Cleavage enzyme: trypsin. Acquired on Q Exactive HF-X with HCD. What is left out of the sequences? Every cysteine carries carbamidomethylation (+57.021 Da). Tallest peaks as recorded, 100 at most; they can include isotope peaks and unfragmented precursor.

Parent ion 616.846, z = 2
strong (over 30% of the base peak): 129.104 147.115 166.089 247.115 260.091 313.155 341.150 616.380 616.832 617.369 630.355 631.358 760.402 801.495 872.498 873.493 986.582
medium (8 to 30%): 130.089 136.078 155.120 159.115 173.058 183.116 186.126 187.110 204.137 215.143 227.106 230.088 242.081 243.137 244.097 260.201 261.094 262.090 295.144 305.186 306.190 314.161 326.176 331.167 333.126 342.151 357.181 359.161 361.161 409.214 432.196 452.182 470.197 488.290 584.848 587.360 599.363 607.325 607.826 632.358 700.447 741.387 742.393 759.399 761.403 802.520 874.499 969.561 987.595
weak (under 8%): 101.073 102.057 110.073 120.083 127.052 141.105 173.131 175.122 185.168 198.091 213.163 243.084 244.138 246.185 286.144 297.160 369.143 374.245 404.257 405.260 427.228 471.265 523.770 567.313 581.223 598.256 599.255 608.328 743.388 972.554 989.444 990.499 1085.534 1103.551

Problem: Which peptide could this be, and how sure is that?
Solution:
1. VM(ox)NATLVNNLK, probability 0.99

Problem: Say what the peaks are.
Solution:
- y1, 147.115
- y2, 260.201
- y3, 374.245
- y4, 488.290
- y5, 587.360
- y6, 700.447
- y7, 801.495
- y9, 986.582
- y10²⁺, 567.313
- b2, 247.115
- b3, 361.161
- b4, 432.196
- y1-H2O, 129.104
- y1-NH3, 130.089
- y4-NH3, 471.265
- b2-CH4SO, 183.116
- b3-CH4SO, 297.160
- p-CH4SO²⁺, 584.848
- int M(ox)NA, 333.126

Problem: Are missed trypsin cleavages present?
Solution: No missed cleavages.